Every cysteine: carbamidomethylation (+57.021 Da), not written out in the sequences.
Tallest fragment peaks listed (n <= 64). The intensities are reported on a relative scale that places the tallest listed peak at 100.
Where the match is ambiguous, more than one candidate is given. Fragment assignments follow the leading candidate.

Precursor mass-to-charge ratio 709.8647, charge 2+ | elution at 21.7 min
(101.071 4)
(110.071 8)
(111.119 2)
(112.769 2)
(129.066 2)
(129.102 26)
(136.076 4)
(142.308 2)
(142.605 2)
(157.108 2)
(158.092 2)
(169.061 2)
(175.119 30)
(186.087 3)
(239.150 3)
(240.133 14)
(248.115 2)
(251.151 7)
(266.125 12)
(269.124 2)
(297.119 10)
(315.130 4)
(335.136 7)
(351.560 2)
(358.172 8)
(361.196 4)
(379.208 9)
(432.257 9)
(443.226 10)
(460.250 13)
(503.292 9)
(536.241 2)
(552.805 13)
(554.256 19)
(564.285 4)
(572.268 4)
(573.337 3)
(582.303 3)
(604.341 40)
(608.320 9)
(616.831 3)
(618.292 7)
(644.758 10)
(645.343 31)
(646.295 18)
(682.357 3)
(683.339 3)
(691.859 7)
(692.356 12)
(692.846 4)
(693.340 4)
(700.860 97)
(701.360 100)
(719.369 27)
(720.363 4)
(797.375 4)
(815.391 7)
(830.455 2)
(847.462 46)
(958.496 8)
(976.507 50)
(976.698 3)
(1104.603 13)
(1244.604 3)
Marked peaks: imm(Q) = 101.07, int(AG) = 129.07, y1-H2O = 157.11, y1-NH3 = 158.09, b2-H2O = 169.06, y1 = 175.12, int(GQ) = 186.09, b3-H2O = 297.12, b3 = 315.13, y4 = 432.26, b4 = 443.23, y5 = 503.29, y10++ = 552.81, b5-H2O = 554.26, b5 = 572.27, y6 = 604.34, y11-NH3++ = 608.32, y11++ = 616.83, y12++ = 645.34, b6-H2O = 682.36, b6-NH3 = 683.34, precursor-H2O++ = 700.86, precursor-H2O++ isotope = 701.36, y7 = 719.37, b7-H2O = 797.38, b7 = 815.39, y8 = 847.46, y9-H2O = 958.50, y9 = 976.51, y10 = 1104.60, b12 = 1244.60
Top hit: EGQKEKDTAGVTR
Confidence in the match: very strong, 99%
Molecular formula: C57H99N19O23
Theoretical neutral mass: 1417.7161 Da
Error: -0.9 ppm
From protein: Protein phosphatase 1 regulatory subunit 12A (PPP1R12A, O14974)
Species: Homo sapiens
Observed mass: 1417.715 Da
Residues whose order the peaks leave open: G10-T12

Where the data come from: Source species: Homo sapiens. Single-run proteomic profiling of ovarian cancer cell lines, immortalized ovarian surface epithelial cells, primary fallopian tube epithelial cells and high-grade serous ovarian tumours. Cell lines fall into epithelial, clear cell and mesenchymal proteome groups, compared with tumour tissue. Sample conditions: material: cell line; strain: PEO4. Proteolysis: trypsin. Fragment ions were generated by HCD.